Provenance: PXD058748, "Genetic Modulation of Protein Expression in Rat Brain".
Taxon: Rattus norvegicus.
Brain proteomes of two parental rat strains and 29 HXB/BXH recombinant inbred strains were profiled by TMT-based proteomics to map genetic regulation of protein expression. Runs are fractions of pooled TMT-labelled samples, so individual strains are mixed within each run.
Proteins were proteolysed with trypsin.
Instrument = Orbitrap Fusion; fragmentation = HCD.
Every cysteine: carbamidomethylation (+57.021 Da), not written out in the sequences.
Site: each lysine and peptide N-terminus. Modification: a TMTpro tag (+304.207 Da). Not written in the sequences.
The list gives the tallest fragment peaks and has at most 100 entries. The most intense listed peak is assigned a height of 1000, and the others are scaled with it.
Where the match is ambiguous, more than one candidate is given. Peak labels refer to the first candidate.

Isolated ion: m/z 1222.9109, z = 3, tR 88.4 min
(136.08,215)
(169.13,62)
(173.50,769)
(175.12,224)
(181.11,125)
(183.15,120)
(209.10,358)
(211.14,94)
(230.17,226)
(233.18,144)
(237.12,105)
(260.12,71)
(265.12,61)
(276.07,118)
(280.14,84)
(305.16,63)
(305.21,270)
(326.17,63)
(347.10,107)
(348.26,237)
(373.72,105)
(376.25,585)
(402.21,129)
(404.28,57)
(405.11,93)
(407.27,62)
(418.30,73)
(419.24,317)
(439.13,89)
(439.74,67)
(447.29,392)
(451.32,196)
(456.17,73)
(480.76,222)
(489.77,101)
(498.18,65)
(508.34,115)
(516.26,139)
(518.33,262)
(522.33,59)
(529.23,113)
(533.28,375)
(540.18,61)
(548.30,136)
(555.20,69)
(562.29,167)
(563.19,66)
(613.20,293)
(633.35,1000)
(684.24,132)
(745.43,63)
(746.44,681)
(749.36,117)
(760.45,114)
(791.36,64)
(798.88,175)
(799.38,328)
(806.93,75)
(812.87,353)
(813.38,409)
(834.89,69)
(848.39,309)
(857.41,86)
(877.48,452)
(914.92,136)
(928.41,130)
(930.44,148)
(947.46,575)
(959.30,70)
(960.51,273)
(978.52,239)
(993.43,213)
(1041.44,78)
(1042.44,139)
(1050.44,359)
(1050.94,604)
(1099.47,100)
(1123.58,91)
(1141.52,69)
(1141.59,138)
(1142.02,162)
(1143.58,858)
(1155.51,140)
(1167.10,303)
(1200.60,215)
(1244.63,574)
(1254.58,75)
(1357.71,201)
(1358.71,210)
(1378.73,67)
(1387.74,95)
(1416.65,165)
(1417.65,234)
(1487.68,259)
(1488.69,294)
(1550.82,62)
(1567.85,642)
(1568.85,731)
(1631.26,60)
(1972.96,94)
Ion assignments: 633.35 b4+; 1143.58 y10+; 1568.85 y14+ iso1; 746.44 b5+; 1567.85 y14+; 1050.94 b16++ iso1; 376.25 b1+; 947.46 y8+; 1244.63 y11+; 877.48 b6+; 813.38 b12++ iso1; 447.29 b2+; 533.28 y4+; 1050.44 b16++; 209.10 int(AH); 812.87 b12++; 419.24 y3+; 848.39 b13++; 1488.69 b11+ iso1; 960.51 b7-H2O+; 305.21 whole tag; 518.33 b3+; 1487.68 b11+; 978.52 b7+; 348.26 a1+; 1417.65 b10+ iso1; 175.12 y1+; 136.08 immonium Y; 1358.71 y12+ iso1; 1357.71 y12+; 1416.65 b10+; 930.44 y8-NH3+; 1155.51 b18++; 516.26 y4-NH3+; 1141.59 b8+; 928.41 b14++; 402.21 y3-NH3+; 181.11 int(AH-CO); 183.15 int(PL-CO); 276.07 int(CD); 749.36 y6+; 529.23 int(PTSEN); 347.10 int(CDA); 237.12 int(TY-CO); 211.14 int(PL); 405.11 int(CED); 1123.58 b8-H2O+; 439.13 int(YCD); 280.14 int(AHA); 1041.44 b16-H2O++; 1254.58 y22-H2O++; 498.18 int(HACE); 326.17 int(DPL); 305.16 y2-NH3+; 1550.82 y14-NH3+; 540.18 int(TYCD); 265.12 int(TY); 522.33 int(PLITP)
Proposed peptide: AAADLMTYCDAHACEDPLITPVPTSENPFR
Certainty: 0.99
PTMs: only the fixed ones
Explained intensity: 72%
Bond coverage: 22 of 29
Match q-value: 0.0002
Neutral mass: 3665.711 Da
Order not shown by the fragments: C9-D10, E15-D16, P17-L18, P21-V22, P23-T24, S25-E26, P28-F29